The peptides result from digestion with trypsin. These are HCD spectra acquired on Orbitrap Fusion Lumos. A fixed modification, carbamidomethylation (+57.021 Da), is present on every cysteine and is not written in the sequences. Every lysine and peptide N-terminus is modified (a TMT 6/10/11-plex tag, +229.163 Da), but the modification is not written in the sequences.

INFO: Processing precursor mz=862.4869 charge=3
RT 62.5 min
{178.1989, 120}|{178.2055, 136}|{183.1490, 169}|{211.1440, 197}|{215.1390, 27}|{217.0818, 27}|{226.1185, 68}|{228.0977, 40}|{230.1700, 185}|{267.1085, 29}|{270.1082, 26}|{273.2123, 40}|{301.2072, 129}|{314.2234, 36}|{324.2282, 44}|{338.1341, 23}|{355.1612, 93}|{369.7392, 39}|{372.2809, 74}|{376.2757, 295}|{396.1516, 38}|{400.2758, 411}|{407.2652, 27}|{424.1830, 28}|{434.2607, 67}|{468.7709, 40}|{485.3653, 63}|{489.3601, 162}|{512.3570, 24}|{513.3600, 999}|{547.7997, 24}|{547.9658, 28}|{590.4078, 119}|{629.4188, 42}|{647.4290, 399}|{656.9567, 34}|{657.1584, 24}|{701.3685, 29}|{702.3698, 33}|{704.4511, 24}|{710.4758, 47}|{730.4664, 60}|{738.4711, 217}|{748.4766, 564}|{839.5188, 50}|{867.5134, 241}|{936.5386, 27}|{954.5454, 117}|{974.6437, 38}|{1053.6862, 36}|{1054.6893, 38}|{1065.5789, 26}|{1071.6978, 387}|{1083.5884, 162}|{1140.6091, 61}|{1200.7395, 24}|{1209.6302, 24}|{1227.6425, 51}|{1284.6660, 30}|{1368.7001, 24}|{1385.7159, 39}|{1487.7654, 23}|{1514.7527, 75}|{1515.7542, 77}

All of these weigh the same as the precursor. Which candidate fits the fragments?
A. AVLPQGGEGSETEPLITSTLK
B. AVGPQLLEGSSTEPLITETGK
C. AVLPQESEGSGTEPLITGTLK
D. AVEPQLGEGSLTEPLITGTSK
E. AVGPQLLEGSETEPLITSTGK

C, sequence AVLPQESEGSGTEPLITGTLK.

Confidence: 0.99
Labelled peaks: 376.28 is y1 | 489.36 is y2 | 590.41 is y3 | 647.43 is y4 | 748.48 is y5 | 974.64 is y7 | 1071.70 is y8 | 1200.74 is y9 | 301.21 is b1 | 400.28 is b2 | 513.36 is b3 | 738.47 is b5 | 867.51 is b6 | 954.55 is b7 | 1083.59 is b8 | 1140.61 is b9 | 1227.64 is b10 | 1284.67 is b11 | 1385.72 is b12 | 1514.75 is b13 | 629.42 is y4-H2O | 730.47 is y5-H2O | 1053.69 is y8-H2O | 936.54 is b7-H2O | 1065.58 is b8-H2O | 1209.63 is b10-H2O | 273.21 is a1 | 372.28 is a2 | 485.37 is a3 | 710.48 is a5 | 839.52 is a6 | 183.15 is LP-CO internal | 211.14 is LP internal | 215.14 is IT internal | 217.08 is ES internal | 226.12 is PQ internal | 324.23 is PLI internal | 355.16 is PQE internal | 230.17 is whole tag | 1054.69 is y8-H2O+i | 1515.75 is b13+i